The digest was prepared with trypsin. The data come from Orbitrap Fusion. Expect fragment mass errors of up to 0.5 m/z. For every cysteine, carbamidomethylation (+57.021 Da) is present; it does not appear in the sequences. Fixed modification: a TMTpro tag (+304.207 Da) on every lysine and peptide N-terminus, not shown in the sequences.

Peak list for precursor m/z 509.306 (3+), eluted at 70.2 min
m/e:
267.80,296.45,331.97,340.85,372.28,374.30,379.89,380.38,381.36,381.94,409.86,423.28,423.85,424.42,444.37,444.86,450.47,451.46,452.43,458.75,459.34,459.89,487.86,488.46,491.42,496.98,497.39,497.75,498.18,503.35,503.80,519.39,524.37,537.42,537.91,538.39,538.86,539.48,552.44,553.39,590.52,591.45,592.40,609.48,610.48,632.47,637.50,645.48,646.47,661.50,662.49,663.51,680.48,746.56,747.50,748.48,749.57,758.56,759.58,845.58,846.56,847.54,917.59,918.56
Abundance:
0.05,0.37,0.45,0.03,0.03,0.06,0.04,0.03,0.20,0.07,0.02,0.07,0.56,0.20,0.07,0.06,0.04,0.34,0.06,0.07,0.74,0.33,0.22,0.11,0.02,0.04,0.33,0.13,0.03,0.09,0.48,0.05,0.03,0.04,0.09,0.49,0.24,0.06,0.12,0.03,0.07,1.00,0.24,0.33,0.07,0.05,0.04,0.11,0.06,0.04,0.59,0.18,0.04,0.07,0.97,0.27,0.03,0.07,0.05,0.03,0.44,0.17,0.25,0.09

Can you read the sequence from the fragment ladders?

Precursor (3+) at m/z 509.306: neutral mass 1524.896 Da.

Series: y; read from: C-terminus; start: water plus a proton (19.018):
y1 451.46: +432.44 = K(+304.21)
y2 552.44: +100.98 = T
y3 609.48: +57.04 = G
y4 680.48: +71.00 = A
The whole peptide (MH+) lies 845.42 above the last y ion, matching a gap that this step does not resolve

b series read N-terminus first; origin at a proton (1.007):
b2 519.39: +518.38 = a mass that would fit D + V, or L/I + T, after taking off the terminal +304.21
b3 632.47: +113.08 = L/I
b4 747.50: +115.03 = D
b5 846.56: +99.06 = V
b6 917.59: +71.03 = A
From the last b ion to the whole peptide (MH+ - H2O): 590.30 = a gap that this step does not resolve

What the steps support is <518.38>LDVAGTK; they leave the rest open. Mass does not tell L from I, so L stands for either.

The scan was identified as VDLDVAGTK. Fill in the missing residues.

518.38 = [TMTpro]-VD (calculated 518.303)
Its calculated mass is 1524.901 Da, and the precursor gives 1524.896.

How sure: very strong
Fragment annotation:
340.85 → y4^2
374.30 → b4^2
381.36 → y5-H2O^2
423.85 → b5^2
451.46 → y1
452.43 → y1+i
459.34 → b6^2
487.86 → b7^2
491.42 → a2
503.35 → p-H2O^3
519.39 → b2
538.39 → b8^2
552.44 → y2
553.39 → y2+i
609.48 → y3
610.48 → y3+i
632.47 → b3
680.48 → y4
747.50 → b4
748.48 → b4+i
846.56 → b5
847.54 → b5+i
917.59 → b6
918.56 → b6+i